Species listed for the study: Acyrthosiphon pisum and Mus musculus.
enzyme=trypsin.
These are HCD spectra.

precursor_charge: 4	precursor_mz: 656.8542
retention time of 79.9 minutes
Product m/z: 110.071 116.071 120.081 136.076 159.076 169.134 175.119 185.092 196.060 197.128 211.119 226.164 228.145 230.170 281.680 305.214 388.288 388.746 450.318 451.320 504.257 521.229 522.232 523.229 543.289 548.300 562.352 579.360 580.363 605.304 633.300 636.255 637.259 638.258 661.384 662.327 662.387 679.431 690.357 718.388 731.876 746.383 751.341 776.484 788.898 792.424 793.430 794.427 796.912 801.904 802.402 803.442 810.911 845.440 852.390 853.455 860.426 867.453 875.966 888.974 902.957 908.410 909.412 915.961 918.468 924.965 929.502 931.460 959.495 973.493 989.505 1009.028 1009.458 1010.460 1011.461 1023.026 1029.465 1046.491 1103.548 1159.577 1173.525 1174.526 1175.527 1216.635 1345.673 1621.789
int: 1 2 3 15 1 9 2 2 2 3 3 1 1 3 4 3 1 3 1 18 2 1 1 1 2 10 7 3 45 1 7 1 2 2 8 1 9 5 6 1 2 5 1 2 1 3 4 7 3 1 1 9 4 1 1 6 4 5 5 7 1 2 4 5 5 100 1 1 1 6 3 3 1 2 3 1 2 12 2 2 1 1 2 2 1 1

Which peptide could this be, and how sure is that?
ARFEELNADLFRGTLDPVEK(tmtpro)
Conf.: 0.99
Close rivals: none found

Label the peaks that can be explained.
451.320 is y1, 226.164 is y1++, 580.363 is y2, 679.431 is y3, 776.484 is y4, 388.746 is y4++, 228.145 is b2, 504.257 is b4, 633.300 is b5, 746.383 is b6, 860.426 is b7, 931.460 is b8, 1046.491 is b9, 1159.577 is b10, 731.876 is b12++, 810.911 is b14++, 867.453 is b15++, 924.965 is b16++, 973.493 is b17++, 1023.026 is b18++, 562.352 is y2-H2O, 281.680 is y2-H2O++, 211.119 is b2-NH3, 1029.465 is b9-NH3, 801.904 is b14-H2O++, 802.402 is b14-NH3++, 915.961 is b16-H2O++, 605.304 is a5, 718.388 is a6, 159.076 is int(GT), 169.134 is int(PV-CO), 197.128 is int(PV), 120.081 is immonium F, 305.214 is tag ion

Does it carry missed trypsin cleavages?
2 altogether: after R2 and R12.

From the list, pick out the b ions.
b2, b4, b5, b6, b7, b8, b9, b10, b12, b14, b15, b16, b17 and b18.